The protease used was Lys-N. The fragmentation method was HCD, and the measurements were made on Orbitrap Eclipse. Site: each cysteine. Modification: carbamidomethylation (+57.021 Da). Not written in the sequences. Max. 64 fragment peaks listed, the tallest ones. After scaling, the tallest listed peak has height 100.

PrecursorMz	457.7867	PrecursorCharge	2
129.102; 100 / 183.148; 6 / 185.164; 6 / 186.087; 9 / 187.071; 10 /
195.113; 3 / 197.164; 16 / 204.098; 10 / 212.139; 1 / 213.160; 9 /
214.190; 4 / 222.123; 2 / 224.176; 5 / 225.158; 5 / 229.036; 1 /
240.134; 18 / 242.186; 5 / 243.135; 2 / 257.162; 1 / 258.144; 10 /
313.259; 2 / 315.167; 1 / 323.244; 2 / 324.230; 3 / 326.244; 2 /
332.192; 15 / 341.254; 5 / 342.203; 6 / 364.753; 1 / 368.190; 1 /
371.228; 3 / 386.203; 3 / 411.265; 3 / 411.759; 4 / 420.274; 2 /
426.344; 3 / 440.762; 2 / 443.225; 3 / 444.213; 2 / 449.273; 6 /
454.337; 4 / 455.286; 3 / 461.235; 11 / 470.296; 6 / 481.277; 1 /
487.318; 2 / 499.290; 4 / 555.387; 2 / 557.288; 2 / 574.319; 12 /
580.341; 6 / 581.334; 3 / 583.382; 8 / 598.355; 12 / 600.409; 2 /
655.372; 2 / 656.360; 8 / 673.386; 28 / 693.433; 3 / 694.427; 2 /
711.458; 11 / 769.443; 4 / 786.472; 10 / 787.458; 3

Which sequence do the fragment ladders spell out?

The precursor's neutral mass is 913.559 Da, given m/z 457.7867 and charge 2+.

The y-ion series, read from the C-terminus, with a start of 19.018 (water plus a proton):
y2 204.098: +185.080 = a gap that could be A + N, or G + Q
y3 332.192: +128.094 = K
y4 461.235: +129.043 = E
y5 574.319: +113.084 = L/I
y6 673.386: +99.067 = V
y7 786.472: +113.086 = L/I
Intact peptide (MH+) less the final y ion: 128.09 = K

Beginning at a proton (1.007), read the b ions from the N-terminus:
b2 242.186: +241.179 = a gap that could be K + L/I
b3 341.254: +99.068 = V
b4 454.337: +113.083 = L/I
b5 583.382: +129.045 = E
Remainder from the last b ion to MH+ minus water: 313.17 = an open gap

What the steps support is KLVLEK<gap 185.080>; they leave the rest open. I and L are not distinguished.

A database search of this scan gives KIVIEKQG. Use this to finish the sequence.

QG weighs 185.080, for the gap of 185.080.
Total: 913.560 Da calculated, 913.559 Da from the precursor.

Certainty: 0.99
Marked peaks: 186.087 y2-H2O; 187.071 y2-NH3; 204.098 y2; 214.190 a2; 224.176 b2-H2O; 225.158 b2-NH3; 242.186 b2; 313.259 a3; 315.167 y3-NH3; 323.244 b3-H2O; 324.230 b3-NH3; 326.244 int IVI; 332.192 y3; 341.254 b3; 342.203 int VIE; 368.190 int EKQ-H2O; 371.228 int IEK; 386.203 int EKQ; 411.265 b7-H2O++; 411.759 b7-NH3++; 420.274 b7++; 426.344 a4; 443.225 y4-H2O; 444.213 y4-NH3; 449.273 precursor-NH3++; 454.337 b4; 455.286 int IVIE; 461.235 y4; 470.296 int VIEK; 499.290 int IEKQ; 555.387 a5; 557.288 y5-NH3; 574.319 y5; 583.382 b5; 655.372 y6-H2O; 656.360 y6-NH3; 673.386 y6; 769.443 y7-NH3; 786.472 y7